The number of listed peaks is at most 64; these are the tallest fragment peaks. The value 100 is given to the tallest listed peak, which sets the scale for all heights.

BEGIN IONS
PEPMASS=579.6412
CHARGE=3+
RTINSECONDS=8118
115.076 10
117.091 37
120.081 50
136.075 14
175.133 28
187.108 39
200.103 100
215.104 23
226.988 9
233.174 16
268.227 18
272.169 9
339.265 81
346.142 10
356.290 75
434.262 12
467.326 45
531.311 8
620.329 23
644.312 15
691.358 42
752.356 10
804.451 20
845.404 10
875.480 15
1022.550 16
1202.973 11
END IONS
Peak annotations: 434.262 = y4; 620.329 = y6; 691.358 = y7; 804.451 = y8; 875.480 = y9; 1022.550 = y10; 215.104 = b2; 346.142 = b3; 644.312 = b6; 187.108 = a2; 120.081 = imm F
Peptide call: DVMLNAAFALAADISSK
Reliability: probable, 90%
Modifications: none
Formula: C76H125N19O25S
Theoretical neutral mass: 1735.8815 Da
Matched intensity: 36%
Bond coverage: 9 of 16
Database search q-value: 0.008
Source protein: Delta(3,5)-Delta(2,4)-dienoyl-CoA isomerase, mitochondrial (Ech1, Q62651)
Location: 250-266
Taxon: Rattus norvegicus
Order taken from the database: D1-V2, L4-A6, A12-D13, I14-K17

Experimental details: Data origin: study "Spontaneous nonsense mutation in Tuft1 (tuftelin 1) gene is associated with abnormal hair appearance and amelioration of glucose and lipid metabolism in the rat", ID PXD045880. Sample source (organism): Rattus norvegicus. Experimental condition: strain: BXH6 recombinant inbred; material: liver; genotype: Tuft1 nonsense mutant. Proteins were subjected to digestion with trypsin. Mass spectrometer: Orbitrap Exploris 480. Fragmentation method: HCD.